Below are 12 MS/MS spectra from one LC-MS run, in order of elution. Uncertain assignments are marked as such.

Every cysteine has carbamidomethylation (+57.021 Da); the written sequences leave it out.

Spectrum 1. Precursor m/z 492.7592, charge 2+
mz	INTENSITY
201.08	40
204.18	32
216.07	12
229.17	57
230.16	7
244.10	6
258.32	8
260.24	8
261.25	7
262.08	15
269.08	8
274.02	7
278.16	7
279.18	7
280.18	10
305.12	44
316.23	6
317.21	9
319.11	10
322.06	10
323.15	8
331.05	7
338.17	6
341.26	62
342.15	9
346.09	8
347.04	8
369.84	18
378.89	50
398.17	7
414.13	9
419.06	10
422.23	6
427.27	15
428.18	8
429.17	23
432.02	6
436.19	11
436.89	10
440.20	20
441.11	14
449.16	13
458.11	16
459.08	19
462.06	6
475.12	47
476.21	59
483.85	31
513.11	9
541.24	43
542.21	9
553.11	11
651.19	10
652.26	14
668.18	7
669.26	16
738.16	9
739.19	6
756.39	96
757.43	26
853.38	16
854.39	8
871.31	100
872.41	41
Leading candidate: IDSQTVHGK 99%
Annotation: 204.18: y2 +GK | 341.26: y3 +H | 440.20: y4 +V | 541.24: y5 +T | 669.26: y6 +Q | 756.39: y7 +S | 378.89: y7^2 | 871.31: y8 +D | 436.19: y8^2 | 229.17: b2 +ID | 316.23: b3 +S | 422.23: y4-H2O | 652.26: y6-NH3 | 853.38: y8-H2O | 201.08: a2 | 427.27: b4-NH3 or y8-H2O^2 | 483.85: precursor-H2O^2 | 542.21: y5 isotope | 757.43: y7 isotope | 872.41: y8 isotope

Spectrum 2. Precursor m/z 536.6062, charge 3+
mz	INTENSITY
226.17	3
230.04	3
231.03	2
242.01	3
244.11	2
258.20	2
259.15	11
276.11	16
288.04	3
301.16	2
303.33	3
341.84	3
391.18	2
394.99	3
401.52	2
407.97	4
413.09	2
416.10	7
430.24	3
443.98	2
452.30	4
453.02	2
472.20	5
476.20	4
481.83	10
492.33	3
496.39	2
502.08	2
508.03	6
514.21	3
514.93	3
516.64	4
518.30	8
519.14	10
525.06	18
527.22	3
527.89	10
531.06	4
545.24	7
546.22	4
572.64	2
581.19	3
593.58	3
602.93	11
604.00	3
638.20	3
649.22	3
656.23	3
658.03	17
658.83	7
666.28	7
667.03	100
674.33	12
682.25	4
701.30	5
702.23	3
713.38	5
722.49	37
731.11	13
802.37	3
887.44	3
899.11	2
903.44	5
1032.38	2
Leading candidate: FQGNEETKEEIRK 99%
Annotation: 545.24: y4 | 674.33: y5 +E | 802.37: y6 +K | 903.44: y7 +T | 452.30: y7^2 | 581.19: y9^2 +EE | 667.03: y11^2 +GN | 276.11: b2 +FQ | 527.22: y4-H2O | 658.03: y11-H2O^2 | 259.15: b2-NH3 | 722.49: b12-H2O^2 or y12-NH3^2 | 731.11: y12^2 or b12^2

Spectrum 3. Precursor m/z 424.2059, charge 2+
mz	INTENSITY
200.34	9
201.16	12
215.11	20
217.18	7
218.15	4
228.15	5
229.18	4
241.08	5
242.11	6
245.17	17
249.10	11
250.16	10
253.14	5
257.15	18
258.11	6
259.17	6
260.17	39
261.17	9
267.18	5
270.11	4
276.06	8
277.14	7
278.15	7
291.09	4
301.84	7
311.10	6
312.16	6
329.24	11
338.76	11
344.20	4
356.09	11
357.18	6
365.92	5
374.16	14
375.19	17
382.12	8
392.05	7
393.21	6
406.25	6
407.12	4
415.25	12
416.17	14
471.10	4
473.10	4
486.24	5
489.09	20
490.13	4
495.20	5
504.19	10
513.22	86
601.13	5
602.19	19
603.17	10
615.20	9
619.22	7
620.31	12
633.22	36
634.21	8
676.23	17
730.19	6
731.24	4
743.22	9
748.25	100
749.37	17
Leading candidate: VDEEDLK 99%
Annotation: 260.17: y2 +LK | 375.19: y3 +D | 504.19: y4 +E | 633.22: y5 +E | 748.25: y6 +D | 215.11: b2 +VD | 344.20: b3 +E | 473.10: b4 +E | 242.11: y2-H2O | 486.24: y4-H2O | 730.19: y6-H2O | 415.25: precursor-H2O^2 | 634.21: y5 isotope | 749.37: y6 isotope

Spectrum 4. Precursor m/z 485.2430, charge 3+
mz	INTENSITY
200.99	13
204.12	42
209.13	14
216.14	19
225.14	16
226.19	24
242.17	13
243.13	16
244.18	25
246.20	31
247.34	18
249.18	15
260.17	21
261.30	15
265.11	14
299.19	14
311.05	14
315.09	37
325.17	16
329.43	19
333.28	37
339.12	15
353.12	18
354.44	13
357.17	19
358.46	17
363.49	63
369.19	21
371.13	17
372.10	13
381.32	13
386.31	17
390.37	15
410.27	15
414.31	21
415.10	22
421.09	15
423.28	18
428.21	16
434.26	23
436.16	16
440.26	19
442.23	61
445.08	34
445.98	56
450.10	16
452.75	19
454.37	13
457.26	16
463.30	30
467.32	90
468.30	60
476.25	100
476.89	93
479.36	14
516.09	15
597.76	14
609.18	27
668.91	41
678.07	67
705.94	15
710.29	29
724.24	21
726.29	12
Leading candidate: VGSKNEETYIEGK 99%
Annotation: 204.12: y2 +GK | 333.28: y3 +E | 445.98: y4 +I | 609.18: y5 +Y | 710.29: y6 +T | 678.07: y12^2 | 244.18: b3 +VGS | 423.28: b8^2 | 216.14: a3 | 479.36: precursor-H2O^3

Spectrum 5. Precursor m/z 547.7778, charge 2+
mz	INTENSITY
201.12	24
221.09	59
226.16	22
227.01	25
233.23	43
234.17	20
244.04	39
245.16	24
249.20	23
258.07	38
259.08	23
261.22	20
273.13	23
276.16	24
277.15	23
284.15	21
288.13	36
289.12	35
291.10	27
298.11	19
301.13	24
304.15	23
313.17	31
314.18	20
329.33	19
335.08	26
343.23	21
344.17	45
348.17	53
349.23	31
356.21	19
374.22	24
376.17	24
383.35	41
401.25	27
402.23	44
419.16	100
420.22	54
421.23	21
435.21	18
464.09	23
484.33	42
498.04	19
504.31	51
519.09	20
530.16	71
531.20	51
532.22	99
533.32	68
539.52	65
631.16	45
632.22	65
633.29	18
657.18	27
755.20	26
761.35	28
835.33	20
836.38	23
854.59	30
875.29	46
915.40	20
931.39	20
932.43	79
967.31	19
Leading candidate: YGNEVLAGGSK 99%
Annotation: 291.10: y3 +GSK | 348.17: y4 +G | 419.16: y5 +A | 532.22: y6 +L | 631.16: y7 +V | 931.39: y10 +GNE | 221.09: b2 +YG | 335.08: b3 +N | 464.09: b4 +E | 273.13: y3-H2O

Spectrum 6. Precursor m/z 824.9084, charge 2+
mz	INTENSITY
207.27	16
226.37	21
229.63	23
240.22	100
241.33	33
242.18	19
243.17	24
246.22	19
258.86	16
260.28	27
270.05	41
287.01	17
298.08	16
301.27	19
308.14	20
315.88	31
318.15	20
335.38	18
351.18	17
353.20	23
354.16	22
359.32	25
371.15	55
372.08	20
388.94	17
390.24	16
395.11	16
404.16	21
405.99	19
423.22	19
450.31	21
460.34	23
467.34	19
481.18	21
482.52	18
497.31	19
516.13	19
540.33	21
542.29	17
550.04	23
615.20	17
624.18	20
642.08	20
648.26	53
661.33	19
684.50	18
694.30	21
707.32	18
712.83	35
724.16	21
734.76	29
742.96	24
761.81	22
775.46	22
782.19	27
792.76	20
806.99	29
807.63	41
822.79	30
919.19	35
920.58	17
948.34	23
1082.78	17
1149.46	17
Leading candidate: EKIEDDPSSPQYIK 99%
Annotation: 260.28: y2 +IK | 423.22: y3 +Y | 648.26: y5 +PQ | 919.19: y8 +PSS | 460.34: y8^2 | 1149.46: y10 +DD | 371.15: b3 +EKI | 615.20: b5 +ED | 243.17: y2-NH3 | 240.22: b2-H2O | 353.20: b3-H2O | 372.08: b3 isotope

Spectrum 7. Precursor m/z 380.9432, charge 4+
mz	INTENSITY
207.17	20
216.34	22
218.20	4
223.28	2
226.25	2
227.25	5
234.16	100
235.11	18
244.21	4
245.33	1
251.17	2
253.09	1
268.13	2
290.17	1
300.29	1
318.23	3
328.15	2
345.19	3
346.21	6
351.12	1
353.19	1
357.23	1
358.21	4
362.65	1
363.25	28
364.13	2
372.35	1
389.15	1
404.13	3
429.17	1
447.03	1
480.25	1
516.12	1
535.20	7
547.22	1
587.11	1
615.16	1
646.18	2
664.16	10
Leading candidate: GQMGAGTVHHIAWR 60% or anything else 40%
Annotation: 346.21: a4

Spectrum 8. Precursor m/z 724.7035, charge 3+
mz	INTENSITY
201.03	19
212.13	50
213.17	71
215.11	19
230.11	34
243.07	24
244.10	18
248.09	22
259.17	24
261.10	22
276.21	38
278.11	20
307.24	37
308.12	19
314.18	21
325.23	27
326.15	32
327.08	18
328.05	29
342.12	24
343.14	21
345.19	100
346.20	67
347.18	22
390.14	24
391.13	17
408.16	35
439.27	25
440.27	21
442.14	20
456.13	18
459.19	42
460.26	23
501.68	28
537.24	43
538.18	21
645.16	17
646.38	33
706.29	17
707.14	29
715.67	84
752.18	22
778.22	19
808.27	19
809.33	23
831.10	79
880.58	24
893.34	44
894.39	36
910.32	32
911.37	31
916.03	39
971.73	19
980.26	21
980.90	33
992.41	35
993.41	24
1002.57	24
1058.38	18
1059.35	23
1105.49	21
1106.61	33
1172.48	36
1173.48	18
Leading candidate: VLEAVSAFHTDERELEQAK 90%
Annotation: 1002.57: y8 | 752.18: y12^2 | 831.10: y14^2 +SA | 880.58: y15^2 +V | 916.03: y16^2 +A | 980.90: y17^2 +E | 213.17: b2 +VL | 342.12: b3 +E | 201.03: y2-NH3 | 314.18: a3 | 501.68: y12^3 or y8^2

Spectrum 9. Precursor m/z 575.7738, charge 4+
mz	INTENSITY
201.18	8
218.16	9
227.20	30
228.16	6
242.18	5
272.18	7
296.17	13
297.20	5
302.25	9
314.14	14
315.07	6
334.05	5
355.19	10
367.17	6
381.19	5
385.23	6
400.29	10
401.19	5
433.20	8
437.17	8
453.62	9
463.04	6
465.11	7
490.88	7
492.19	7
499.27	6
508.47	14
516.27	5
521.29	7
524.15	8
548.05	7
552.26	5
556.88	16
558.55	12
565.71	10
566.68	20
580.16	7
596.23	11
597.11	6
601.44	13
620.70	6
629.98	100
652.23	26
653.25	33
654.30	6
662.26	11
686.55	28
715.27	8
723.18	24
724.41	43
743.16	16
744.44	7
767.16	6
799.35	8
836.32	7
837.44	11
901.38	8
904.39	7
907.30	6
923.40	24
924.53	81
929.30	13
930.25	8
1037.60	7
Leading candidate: YPGFMFWLGADSEHGLHHAK 99%
Annotation: 218.16: y2 +AK | 355.19: y3 +H | 492.19: y4 +H | 662.26: y6 +GL | 799.35: y7 +H | 400.29: y7^2 | 508.47: y9^2 +SE | 565.71: y10^2 +D | 601.44: y11^2 +A | 629.98: y12^2 +G | 465.11: b4 | 596.23: b5 +M | 743.16: b6 +F | 929.30: b7 +W | 556.88: y10-H2O^2 | 715.27: a6 | 901.38: a7 | 686.55: y13^2 or b12^2 | 930.25: b7 isotope

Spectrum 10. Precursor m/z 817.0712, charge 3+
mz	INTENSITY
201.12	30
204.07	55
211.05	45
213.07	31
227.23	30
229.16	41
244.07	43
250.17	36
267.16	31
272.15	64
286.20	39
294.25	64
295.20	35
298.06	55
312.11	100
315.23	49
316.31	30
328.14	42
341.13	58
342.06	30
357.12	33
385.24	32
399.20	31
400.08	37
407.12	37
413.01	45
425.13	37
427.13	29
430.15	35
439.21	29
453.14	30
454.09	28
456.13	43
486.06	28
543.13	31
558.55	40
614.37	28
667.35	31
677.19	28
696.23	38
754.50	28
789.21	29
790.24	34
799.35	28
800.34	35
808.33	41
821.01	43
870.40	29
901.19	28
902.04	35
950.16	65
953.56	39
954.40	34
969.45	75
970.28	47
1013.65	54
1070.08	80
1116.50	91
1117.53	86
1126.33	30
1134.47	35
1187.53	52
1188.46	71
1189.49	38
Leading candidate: WQDLVLTYGWAFGSEGNALHGK 99%
Annotation: 204.07: y2 +GK | 341.13: y3 +H | 696.23: y7 | 969.45: y10 +GSE | 1116.50: y11 +F | 1187.53: y12 +A | 430.15: b3 +WQD | 543.13: b4 +L | 667.35: b11^2 | 614.37: a5 | 970.28: y10 isotope

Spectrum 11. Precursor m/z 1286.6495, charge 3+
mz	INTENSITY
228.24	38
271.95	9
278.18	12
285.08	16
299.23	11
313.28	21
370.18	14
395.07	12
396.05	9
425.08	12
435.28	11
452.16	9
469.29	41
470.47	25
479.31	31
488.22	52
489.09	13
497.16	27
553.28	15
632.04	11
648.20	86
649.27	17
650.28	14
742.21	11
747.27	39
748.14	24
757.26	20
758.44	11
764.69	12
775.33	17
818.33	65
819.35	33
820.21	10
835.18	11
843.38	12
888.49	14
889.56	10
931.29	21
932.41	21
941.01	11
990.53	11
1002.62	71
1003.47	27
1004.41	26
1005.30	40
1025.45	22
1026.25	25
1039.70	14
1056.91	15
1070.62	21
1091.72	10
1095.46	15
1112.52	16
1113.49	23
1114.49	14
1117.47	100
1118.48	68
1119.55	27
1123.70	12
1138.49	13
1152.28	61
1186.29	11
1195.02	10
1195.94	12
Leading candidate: GLGLGVYDIHSPRVPSTEEMYNIIVDALAVCPTDR 90%
Annotation: 488.22: y4 | 648.20: y5 +C | 747.27: y6 +V | 818.33: y7 +A | 1002.62: y9 +AL | 1117.47: y10 +D | 990.53: y17^2 | 497.16: b6 | 775.33: b8 +YD | 888.49: b9 +I | 1025.45: b10 +H | 1112.52: b11 +S | 479.31: b6-H2O | 370.18: a5 | 469.29: a6 | 489.09: y4 isotope | 649.27: y5 isotope | 748.14: y6 isotope | 819.35: y7 isotope | 889.56: b9 isotope | 1003.47: y9 isotope | 1118.48: y10 isotope

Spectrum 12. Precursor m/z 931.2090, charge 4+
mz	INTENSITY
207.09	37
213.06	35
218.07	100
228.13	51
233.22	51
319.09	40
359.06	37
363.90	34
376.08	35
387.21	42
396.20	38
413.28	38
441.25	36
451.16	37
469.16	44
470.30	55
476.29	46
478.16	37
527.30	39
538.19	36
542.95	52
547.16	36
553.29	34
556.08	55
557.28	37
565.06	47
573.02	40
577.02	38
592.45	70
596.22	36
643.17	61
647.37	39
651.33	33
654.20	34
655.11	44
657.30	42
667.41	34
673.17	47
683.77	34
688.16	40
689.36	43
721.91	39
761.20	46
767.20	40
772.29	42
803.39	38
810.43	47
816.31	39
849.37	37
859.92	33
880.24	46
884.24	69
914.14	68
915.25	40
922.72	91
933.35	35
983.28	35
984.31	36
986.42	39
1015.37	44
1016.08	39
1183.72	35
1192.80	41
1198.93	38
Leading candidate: LGKPEEIANVMLFLASDLSSYMTGSAITADGGYTAQ 90%
Annotation: 218.07: y2 +AQ | 319.09: y3 +T | 596.22: y6 +GGY | 396.20: b4 | 654.20: b6 +EE | 1015.37: b19^2

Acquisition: Origin (species): Bacillus subtilis subsp. subtilis NCIB 3610 = ATCC 6051 = DSM 10. Sample details: strain: NCIB 3610; material: pellicle biofilm cells; time: 28 h. Enzyme: trypsin. Fragmentation was carried out by HCD. The fragment scans are low resolution (about ±0.5 m/z).